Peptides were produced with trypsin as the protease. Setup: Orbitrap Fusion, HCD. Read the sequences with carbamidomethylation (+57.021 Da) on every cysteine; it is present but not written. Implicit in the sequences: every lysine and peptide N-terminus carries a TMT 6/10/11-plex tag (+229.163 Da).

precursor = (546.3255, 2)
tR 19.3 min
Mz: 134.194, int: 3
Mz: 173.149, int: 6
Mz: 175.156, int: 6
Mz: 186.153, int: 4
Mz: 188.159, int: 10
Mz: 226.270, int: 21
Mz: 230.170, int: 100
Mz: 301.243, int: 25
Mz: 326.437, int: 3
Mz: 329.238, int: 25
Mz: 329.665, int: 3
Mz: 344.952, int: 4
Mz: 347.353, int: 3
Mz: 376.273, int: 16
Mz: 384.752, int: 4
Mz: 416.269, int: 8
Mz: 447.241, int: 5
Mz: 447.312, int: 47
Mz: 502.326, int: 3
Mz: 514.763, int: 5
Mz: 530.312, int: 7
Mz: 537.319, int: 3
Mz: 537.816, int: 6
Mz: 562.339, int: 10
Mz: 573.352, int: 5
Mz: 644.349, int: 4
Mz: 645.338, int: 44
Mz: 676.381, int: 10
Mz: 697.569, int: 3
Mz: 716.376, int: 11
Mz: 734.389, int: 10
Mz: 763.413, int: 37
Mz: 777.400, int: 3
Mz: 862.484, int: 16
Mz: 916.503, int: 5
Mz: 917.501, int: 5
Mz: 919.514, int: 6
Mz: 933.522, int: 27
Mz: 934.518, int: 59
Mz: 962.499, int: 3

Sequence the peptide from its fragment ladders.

A precursor at m/z 546.3255 with charge 2+ means a neutral mass of 1090.636 Da.

Stepping through the y ions from the C-terminus, beginning from water plus a proton (19.018):
y1 376.273: +357.255 = K(+229.16)
y 562.339: +186.066 = maybe W, or A + D, or E + G; order not shown
y 676.381: +114.042 = perhaps N, or G + G
y 763.413: +87.032 = S
Remaining mass between the last y ion and MH+: 328.23 = V with the terminal +229.16

b ions, from the N-terminus, starting at a proton (1.007):
b1 329.238: +328.231 = V with the terminal +229.16
b2 416.269: +87.031 = S
b 530.312: +114.043 = perhaps N, or G + G
b 716.376: +186.064 = maybe W, or A + D, or E + G; order not shown
Interval from the last b ion to the full peptide (MH+ less H2O): 357.26 = K(+229.16)

Together the steps give VS<114.043><186.064>K, with each open stretch written as its mass.

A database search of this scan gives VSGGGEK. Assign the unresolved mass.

- GG: calculated 114.043, observed 114.043
- GE: calculated 186.064, observed 186.064
The peptide's calculated mass is 1090.639 Da.

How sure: fairly confident, 90%
Peak assignments:
- y1, 376.273
- y3, 562.339
- y5, 676.381
- y6, 763.413
- b1, 329.238
- b2, 416.269
- b4, 530.312
- b6, 716.376
- a1, 301.243
- parent-H2O++, 537.319
- parent-NH3++, 537.816
- intact tag, 230.170